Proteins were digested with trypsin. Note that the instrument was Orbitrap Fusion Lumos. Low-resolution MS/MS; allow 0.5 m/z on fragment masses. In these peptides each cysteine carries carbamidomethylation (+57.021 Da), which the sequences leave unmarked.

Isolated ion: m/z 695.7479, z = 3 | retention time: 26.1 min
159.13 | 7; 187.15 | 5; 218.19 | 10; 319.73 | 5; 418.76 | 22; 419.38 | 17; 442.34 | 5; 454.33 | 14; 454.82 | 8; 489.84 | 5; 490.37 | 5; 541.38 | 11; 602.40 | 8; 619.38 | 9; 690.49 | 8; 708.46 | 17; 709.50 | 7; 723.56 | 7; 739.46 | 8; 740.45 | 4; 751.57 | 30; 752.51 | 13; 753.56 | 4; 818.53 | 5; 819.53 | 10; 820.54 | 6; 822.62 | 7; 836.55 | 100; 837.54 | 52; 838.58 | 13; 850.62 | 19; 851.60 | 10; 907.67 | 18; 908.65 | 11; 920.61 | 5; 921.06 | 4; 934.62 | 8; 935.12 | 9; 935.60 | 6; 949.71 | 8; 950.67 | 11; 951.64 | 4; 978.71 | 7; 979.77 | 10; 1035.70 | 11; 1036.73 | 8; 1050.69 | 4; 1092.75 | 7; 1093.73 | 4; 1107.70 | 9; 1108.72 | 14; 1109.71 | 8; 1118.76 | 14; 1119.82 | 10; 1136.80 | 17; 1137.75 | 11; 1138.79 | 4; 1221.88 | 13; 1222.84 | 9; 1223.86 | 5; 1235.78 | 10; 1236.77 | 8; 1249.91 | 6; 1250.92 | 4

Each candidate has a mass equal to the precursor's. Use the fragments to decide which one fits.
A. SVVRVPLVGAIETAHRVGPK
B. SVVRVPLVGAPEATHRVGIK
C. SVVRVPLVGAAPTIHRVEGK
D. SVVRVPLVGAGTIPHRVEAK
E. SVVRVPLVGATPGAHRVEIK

Answer: D
Matched fragment ions of the b and y series: 15 for A, 17 for B, 17 for C, 25 for D and 15 for E.

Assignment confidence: firm
Interpreted peaks: y7 836.55; y7 isotope 837.54; b7 751.57; y7++ 418.76; b8 850.62; b9 907.67; b12 1136.80; b9++ 454.33; b12-H2O 1118.76; b7 isotope 752.51; b5 541.38; b9 isotope 908.65; b12 isotope 1137.75; b11 1035.70; y2 218.19; y12 1235.78; b8 isotope 851.60; b12-H2O isotope 1119.82; y7-NH3 819.53; y10 1107.70; b18++ 934.62; y5 602.40; y8 949.71; y6 739.46; b11 isotope 1036.73; y12 isotope 1236.77; a2 159.13; a7 723.56; b10 978.71; b13 1249.91; b6++ 319.73; y7-H2O 818.53; b2 187.15; b4 442.34; b10++ 489.84; b13 isotope 1250.92; y9 1050.69; y6 isotope 740.45